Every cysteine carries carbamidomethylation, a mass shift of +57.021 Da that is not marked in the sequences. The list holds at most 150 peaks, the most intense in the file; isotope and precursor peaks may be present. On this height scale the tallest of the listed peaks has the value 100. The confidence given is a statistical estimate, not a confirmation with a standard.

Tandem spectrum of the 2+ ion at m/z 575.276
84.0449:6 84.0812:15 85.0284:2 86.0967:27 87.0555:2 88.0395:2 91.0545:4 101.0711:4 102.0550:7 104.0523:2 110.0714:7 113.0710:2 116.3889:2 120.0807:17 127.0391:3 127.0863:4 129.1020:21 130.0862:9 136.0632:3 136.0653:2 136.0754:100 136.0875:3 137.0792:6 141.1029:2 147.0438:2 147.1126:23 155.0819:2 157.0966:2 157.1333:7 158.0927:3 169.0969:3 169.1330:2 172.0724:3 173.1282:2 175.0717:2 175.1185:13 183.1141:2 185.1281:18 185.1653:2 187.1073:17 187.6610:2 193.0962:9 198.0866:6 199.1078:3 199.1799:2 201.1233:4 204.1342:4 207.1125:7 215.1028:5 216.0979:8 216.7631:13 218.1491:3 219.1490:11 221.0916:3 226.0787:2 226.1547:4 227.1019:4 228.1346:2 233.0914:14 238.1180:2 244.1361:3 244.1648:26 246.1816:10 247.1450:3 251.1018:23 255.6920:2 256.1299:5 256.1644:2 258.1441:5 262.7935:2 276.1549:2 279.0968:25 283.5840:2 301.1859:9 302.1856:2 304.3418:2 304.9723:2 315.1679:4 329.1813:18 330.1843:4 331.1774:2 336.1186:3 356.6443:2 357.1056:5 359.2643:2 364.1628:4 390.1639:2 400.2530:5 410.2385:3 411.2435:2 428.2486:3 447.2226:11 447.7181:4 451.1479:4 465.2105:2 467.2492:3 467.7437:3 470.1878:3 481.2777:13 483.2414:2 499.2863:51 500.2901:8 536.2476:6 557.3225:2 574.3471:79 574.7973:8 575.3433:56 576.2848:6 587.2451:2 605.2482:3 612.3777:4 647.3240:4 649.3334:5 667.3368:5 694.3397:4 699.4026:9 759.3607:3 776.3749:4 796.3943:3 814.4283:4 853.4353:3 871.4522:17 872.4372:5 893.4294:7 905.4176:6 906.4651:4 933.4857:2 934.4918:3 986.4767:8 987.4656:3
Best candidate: YDGDSIPGTPK 0.99
Elemental formula: C50H76N12O19; Theoretical neutral mass: 1148.5350 Da; Intensity explained: 41%; Precursor neutral mass: 1148.537 Da; Residues whose order the peaks leave open: S5-I6, P7-T9
Fragment annotation: 84.0812 = immonium K-NH3, 86.0967 = immonium L/I, 88.0395 = immonium D, 127.0863 = int. PG-CO, 129.1020 = y1-H2O, 130.0862 = y1-NH3, 136.0754 = immonium Y, 137.0792 = immonium Y 13C, 147.1126 = y1, 155.0819 = int. PG, 173.1282 = int. SI-CO, 183.1141 = int. SI-H2O, 199.1078 = int. TP, 201.1233 = int. SI, 226.1547 = y2-H2O, 238.1180 = int. PGT-H2O, 244.1648 = y2, 251.1018 = a2, 256.1299 = int. PGT, 279.0968 = b2, 336.1186 = b3, 451.1479 = b4, 481.2777 = y5-H2O, 499.2863 = y5, 500.2901 = y5 13C, 699.4026 = y7, 814.4283 = y8, 853.4353 = y9-H2O, 871.4522 = y9, 986.4767 = y10

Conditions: Digest: trypsin. Precursors were fragmented using HCD; instrument: Q Exactive HF-X.